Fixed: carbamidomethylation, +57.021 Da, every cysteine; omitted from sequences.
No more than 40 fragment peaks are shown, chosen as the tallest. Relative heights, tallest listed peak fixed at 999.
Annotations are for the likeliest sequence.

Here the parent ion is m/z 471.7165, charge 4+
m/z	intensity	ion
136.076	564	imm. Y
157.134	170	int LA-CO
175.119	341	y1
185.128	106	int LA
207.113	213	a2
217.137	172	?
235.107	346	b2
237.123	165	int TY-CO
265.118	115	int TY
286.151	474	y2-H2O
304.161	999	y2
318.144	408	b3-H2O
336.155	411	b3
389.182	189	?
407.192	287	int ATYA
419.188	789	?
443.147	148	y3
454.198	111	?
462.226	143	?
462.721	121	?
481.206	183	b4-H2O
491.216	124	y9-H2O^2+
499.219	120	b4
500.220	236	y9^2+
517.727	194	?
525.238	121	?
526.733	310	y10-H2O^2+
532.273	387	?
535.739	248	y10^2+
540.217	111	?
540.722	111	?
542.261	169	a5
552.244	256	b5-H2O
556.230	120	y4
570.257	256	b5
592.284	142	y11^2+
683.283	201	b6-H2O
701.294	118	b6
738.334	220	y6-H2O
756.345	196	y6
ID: YATYAMLAGDASILDER with an aluminium ion in place of three protons (+23.958 Da) (unlocalised) (high)
Observed mass: 1882.837 Da

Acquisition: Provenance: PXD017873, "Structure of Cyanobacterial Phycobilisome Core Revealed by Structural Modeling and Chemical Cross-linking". Taxon: Synechocystis sp. PCC 6803 substr. GT-S. The sample: treatment: BS3 chemical cross-linking. The enzyme used for digestion was trypsin. Instrument for these spectra: Q Exactive HF.